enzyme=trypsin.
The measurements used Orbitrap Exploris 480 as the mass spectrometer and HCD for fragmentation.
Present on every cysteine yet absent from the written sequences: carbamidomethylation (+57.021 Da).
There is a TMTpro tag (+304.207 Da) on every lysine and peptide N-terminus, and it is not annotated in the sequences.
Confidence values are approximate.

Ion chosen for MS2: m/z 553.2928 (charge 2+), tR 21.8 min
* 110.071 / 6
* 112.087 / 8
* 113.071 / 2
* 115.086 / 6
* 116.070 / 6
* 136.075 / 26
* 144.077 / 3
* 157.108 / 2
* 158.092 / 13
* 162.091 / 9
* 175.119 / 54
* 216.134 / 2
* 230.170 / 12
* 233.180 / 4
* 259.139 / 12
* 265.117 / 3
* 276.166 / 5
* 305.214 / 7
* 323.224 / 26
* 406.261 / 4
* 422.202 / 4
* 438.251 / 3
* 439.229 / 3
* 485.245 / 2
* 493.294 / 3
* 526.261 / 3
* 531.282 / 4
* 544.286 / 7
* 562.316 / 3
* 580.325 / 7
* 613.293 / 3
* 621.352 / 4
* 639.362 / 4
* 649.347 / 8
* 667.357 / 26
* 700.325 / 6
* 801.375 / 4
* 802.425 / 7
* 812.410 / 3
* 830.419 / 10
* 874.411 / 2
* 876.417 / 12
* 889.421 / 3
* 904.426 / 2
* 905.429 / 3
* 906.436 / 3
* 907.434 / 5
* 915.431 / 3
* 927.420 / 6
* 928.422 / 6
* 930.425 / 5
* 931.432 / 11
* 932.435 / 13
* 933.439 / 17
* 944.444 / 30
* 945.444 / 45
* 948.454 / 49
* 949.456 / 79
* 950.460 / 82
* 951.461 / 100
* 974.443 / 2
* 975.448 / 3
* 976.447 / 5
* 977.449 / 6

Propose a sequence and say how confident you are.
{"TSSSYTR": "secure, 99%"}

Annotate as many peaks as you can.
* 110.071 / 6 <unknown>
* 112.087 / 8 <imm(R-NH3)>
* 113.071 / 2 <unknown>
* 115.086 / 6 <unknown>
* 116.070 / 6 <unknown>
* 136.075 / 26 <imm(Y)>
* 144.077 / 3 <unknown>
* 157.108 / 2 <y1-H2O>
* 158.092 / 13 <y1-NH3>
* 162.091 / 9 <unknown>
* 175.119 / 54 <y1>
* 216.134 / 2 <unknown>
* 230.170 / 12 <unknown>
* 233.180 / 4 <unknown>
* 259.139 / 12 <y2-NH3>
* 265.117 / 3 <unknown>
* 276.166 / 5 <y2>
* 305.214 / 7 <cleaved tag>
* 323.224 / 26 <unknown>
* 406.261 / 4 <b1>
* 422.202 / 4 <y3-NH3>
* 438.251 / 3 <unknown>
* 439.229 / 3 <y3>
* 485.245 / 2 <unknown>
* 493.294 / 3 <b2>
* 526.261 / 3 <y4>
* 531.282 / 4 <unknown>
* 544.286 / 7 <precursor-H2O^2>
* 562.316 / 3 <b3-H2O>
* 580.325 / 7 <b3>
* 613.293 / 3 <y5>
* 621.352 / 4 <unknown>
* 639.362 / 4 <a4>
* 649.347 / 8 <b4-H2O>
* 667.357 / 26 <b4>
* 700.325 / 6 <y6>
* 801.375 / 4 <unknown>
* 802.425 / 7 <a5>
* 812.410 / 3 <b5-H2O>
* 830.419 / 10 <b5>
* 874.411 / 2 <unknown>
* 876.417 / 12 <unknown>
* 889.421 / 3 <unknown>
* 904.426 / 2 <unknown>
* 905.429 / 3 <unknown>
* 906.436 / 3 <unknown>
* 907.434 / 5 <unknown>
* 915.431 / 3 <unknown>
* 927.420 / 6 <unknown>
* 928.422 / 6 <unknown>
* 930.425 / 5 <unknown>
* 931.432 / 11 <unknown>
* 932.435 / 13 <unknown>
* 933.439 / 17 <unknown>
* 944.444 / 30 <unknown>
* 945.444 / 45 <unknown>
* 948.454 / 49 <unknown>
* 949.456 / 79 <unknown>
* 950.460 / 82 <unknown>
* 951.461 / 100 <unknown>
* 974.443 / 2 <unknown>
* 975.448 / 3 <unknown>
* 976.447 / 5 <unknown>
* 977.449 / 6 <unknown>

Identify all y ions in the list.
y1, y2, y3, y4, y5 and y6.